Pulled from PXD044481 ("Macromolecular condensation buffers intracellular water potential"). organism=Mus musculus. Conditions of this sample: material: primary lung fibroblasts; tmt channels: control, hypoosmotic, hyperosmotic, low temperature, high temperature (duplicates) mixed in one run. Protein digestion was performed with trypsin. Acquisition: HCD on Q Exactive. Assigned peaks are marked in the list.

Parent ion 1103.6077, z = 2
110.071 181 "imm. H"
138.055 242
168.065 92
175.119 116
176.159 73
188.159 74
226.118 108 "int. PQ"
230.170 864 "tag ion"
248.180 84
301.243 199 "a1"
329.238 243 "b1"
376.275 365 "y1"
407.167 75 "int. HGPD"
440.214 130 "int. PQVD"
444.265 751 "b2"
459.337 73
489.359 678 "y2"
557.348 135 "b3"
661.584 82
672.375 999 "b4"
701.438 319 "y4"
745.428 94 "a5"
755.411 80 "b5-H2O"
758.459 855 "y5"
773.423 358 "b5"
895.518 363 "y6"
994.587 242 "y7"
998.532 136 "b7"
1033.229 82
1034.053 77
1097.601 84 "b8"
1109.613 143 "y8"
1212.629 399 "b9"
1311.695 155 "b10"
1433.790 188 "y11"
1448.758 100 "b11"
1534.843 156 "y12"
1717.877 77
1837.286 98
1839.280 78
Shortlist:
1. [+229.1629]-VDIDTPQVDVHGPDLK[+229.1629] | 0.99
Formula: C92[13C]8H162N22[15N]2O31
Calculated mass: 2205.2047 Da
Explained intensity: 87%
Bond coverage: 13 of 15
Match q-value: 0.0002
Neutral mass: 2205.201 Da
Residues whose order the peaks leave open: P6-Q7, P13-D14